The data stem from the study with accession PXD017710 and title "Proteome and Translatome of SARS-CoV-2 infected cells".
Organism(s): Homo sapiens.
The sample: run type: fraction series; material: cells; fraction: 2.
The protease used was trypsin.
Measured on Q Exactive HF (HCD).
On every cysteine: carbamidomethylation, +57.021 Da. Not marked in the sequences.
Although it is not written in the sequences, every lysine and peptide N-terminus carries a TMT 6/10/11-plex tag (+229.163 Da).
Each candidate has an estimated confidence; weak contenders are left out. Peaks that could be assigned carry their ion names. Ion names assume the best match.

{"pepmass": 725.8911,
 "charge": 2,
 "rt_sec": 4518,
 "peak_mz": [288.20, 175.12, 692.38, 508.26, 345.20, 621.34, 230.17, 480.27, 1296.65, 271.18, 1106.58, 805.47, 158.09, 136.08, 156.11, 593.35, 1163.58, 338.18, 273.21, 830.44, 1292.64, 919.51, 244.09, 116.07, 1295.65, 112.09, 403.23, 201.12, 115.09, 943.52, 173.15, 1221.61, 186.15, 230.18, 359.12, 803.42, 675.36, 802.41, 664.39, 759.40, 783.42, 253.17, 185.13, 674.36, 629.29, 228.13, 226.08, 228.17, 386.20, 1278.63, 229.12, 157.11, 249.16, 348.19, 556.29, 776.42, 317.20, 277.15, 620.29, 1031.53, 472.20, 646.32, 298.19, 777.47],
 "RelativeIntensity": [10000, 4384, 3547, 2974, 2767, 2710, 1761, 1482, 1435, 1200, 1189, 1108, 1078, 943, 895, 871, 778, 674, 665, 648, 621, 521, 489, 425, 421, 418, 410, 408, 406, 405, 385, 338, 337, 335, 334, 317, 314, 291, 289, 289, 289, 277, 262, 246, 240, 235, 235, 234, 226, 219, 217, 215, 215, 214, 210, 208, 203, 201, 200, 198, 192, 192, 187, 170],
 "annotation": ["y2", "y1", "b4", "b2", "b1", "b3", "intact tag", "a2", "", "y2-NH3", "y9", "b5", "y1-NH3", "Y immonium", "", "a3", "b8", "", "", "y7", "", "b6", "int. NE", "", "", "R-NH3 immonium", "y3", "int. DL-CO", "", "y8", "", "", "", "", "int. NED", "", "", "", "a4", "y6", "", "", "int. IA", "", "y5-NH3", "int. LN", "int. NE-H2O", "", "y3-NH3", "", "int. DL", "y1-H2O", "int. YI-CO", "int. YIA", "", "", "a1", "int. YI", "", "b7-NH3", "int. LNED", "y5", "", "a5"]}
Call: DYIALNEDLR
Assignment confidence: 95%
Not ruled out: DYLALNEDLR, 5%
Mass alone cannot separate the I and L versions.
Modifications: only the fixed ones | Monoisotopic mass: 1449.7666 Da | Bonds covered: 9 of 9 | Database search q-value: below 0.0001 | Measured neutral mass: 1449.768 Da